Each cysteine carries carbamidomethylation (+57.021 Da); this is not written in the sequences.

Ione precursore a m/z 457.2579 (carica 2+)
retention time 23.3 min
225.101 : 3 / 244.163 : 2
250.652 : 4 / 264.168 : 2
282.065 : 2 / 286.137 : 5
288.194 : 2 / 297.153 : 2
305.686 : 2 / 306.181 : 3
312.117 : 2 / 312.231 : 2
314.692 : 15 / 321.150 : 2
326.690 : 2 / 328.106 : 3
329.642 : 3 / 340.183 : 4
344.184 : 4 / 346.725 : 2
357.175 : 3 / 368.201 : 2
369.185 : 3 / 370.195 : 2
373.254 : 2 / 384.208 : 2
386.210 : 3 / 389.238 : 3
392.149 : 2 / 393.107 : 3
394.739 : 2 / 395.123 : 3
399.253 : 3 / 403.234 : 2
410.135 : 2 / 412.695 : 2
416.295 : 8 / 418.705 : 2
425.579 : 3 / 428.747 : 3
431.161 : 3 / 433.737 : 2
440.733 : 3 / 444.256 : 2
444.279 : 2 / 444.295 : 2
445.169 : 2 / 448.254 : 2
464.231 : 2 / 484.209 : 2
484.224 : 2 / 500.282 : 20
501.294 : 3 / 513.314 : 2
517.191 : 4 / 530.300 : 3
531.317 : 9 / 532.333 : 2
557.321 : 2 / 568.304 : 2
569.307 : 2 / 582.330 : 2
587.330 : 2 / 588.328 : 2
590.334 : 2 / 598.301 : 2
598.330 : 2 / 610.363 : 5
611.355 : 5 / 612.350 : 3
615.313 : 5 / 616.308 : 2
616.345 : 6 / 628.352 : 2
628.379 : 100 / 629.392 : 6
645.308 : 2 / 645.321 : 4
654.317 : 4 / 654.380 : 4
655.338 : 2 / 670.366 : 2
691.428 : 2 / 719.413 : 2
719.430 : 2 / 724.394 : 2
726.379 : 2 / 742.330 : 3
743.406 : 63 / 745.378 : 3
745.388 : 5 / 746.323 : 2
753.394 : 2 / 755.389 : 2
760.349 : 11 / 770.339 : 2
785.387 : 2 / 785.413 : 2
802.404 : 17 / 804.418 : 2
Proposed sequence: GLDPDRLK - 0.99
PTMs: none | Theoretical neutral mass: 912.5029 Da | Error: -1.8 ppm | Explained intensity: 49% | Source protein: Large ribosomal subunit protein uL22 (rpl22, A0ABY6HUU2) | Taxon: Candidatus Lokiarchaeum | Precursor neutral mass: 912.501 Da
Identified fragments:
286.14 b3+
305.69 y5-H2O++
306.18 y5-NH3++
314.69 y5++
369.19 internal PDR
384.21 b7++
416.30 y3+
428.75 y7++
448.25 prec-H2O++
513.31 y4-H2O+
531.32 y4+
610.36 y5-H2O+
611.36 y5-NH3+
628.38 y5+
654.32 b6+
726.38 y6-NH3+
743.41 y6+

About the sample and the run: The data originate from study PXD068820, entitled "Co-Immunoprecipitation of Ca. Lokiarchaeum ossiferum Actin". This one is from Candidatus Lokiarchaeum ossiferum. Sample details: material: formaldehyde-crosslinked cell lysate; treatment: anti-Lokiactin antibody pull-down; extract: immunoprecipitation, on-bead digest. Enzyme: trypsin. Instrument for these spectra: timsTOF HT.